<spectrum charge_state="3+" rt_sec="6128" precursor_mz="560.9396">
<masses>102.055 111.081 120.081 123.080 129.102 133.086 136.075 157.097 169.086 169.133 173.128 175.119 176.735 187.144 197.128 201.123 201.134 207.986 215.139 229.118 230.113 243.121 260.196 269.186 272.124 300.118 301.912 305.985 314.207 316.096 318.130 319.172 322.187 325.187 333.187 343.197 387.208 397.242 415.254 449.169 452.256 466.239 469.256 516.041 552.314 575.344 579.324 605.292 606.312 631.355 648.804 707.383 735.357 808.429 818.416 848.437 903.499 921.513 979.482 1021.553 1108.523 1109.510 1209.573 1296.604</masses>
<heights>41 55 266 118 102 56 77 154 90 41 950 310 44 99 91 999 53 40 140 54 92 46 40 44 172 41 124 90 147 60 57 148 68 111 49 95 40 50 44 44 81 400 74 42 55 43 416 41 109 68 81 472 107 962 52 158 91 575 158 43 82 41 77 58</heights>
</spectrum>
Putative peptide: VGDLSTEMIEHFFR (very strong, 99%)
Modifications: none | Mass error: -0.5 ppm | Matched intensity: 23% | Backbone bonds with an ion: 12 of 13 | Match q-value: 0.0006 | Order not shown by the fragments: V1-G2
Peak annotations: 102.055 (Imm-E); 120.081 (Imm-F); 129.102 (a2); 157.097 (b2); 175.119 (y1); 272.124 (b3); 300.118 (int STE-18); 318.130 (int STE); 322.187 (y2); 449.169 (int STEM); 469.256 (y3); 605.292 (y9^2); 606.312 (y4); 648.804 (y10^2); 735.357 (y5); 848.437 (y6); 979.482 (y7); 1108.523 (y8); 1209.573 (y9); 1296.604 (y10)

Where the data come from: Enzyme used for proteolysis: trypsin. The instrument used was Q Exactive HF.